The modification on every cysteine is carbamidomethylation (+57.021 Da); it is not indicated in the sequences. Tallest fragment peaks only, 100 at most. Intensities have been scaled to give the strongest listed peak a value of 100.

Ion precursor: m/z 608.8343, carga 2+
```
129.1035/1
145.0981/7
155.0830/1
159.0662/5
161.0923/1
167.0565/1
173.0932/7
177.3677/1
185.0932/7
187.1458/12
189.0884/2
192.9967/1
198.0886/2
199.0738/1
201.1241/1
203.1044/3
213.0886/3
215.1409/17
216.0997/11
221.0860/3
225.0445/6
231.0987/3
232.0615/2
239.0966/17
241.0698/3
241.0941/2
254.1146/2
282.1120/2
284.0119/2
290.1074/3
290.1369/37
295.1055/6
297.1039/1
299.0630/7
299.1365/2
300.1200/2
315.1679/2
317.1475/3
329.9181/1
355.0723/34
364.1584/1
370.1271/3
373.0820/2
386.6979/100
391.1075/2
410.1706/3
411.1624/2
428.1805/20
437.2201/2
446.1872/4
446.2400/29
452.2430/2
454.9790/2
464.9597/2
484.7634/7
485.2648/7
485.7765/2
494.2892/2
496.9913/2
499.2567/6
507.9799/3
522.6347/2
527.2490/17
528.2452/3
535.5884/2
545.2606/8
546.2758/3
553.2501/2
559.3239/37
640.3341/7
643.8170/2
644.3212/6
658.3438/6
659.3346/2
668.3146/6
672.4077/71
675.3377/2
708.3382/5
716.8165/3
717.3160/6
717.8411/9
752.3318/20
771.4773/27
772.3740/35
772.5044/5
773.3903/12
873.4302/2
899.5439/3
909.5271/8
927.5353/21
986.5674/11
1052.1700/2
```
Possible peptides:
1. ETSQVILRPSS	almost certain, 99%
Monoisotopic mass: 1215.6459 Da; Error: +6.7 ppm; Protein: Kinase D-interacting substrate of 220 kDa (KIDINS220, Q9ULH0); Protein positions: 1707-1717; Protein's organism: Homo sapiens; Residues the ladder does not order: E1-T2, P9-S11
Annotated peaks: y6 = 672.4077, y5 = 559.3239, y3 = 290.1369, y4 = 446.2400, y7 = 771.4773, b8 = 927.5353, b4-H2O = 428.1805, b5-H2O = 527.2490, y9 = 986.5674, internal-SQ = 216.0997, b8-H2O = 909.5271, b5 = 545.2606, internal-PS = 185.0932, b6-H2O = 640.3341, b6 = 658.3438, b4 = 446.1872, b2 = 231.0987, a2 = 203.1044, y8 = 899.5439, b2-H2O = 213.0886, internal-TSQ = 317.1475, internal-SQV = 315.1679, internal-TS = 189.0884, internal-TSQ-H2O = 299.1365, b3-H2O = 300.1200, internal-SQ-H2O = 198.0886, internal-TS-CO = 161.0923

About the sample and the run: Source species: Homo sapiens. The peptide ions were fragmented by HCD.